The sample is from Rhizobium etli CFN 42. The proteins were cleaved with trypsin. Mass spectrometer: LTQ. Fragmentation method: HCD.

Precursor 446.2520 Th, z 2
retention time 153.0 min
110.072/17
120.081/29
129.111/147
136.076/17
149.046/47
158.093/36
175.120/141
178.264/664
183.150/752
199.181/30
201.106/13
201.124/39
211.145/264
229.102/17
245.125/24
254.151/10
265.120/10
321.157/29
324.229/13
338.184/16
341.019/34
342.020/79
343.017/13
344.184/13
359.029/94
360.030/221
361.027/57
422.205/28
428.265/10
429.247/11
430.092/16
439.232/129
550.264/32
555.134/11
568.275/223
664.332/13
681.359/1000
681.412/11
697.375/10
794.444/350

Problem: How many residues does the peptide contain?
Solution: A total of 7 residues.

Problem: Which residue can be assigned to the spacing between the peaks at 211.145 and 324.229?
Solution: The gap is 113.084, which matches leucine or isoleucine (L/I), residue mass 113.084.

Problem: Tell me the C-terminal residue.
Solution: It is arginine (R).

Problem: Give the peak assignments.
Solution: y1 (175.120), y2 (338.184), y3 (439.232), y4 (568.275), y5 (681.359), y6 (794.444), b2 (211.145), b3 (324.229), y1-NH3 (158.093), y2-NH3 (321.157), y3-NH3 (422.205), y4-H2O (550.264), y5-NH3 (664.332), a2 (183.150), int. TY (265.120), int. IET (344.184), Y immonium (136.076)

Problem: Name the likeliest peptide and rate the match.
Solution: PIIETYR (99%)

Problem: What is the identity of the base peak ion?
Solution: The peak at m/z 681.359 belongs to y5, i.e. the last 5 residues (IETYR), charge 1+.

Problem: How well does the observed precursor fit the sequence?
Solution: By calculation the m/z is 446.2504, which means an error of +3.7 ppm.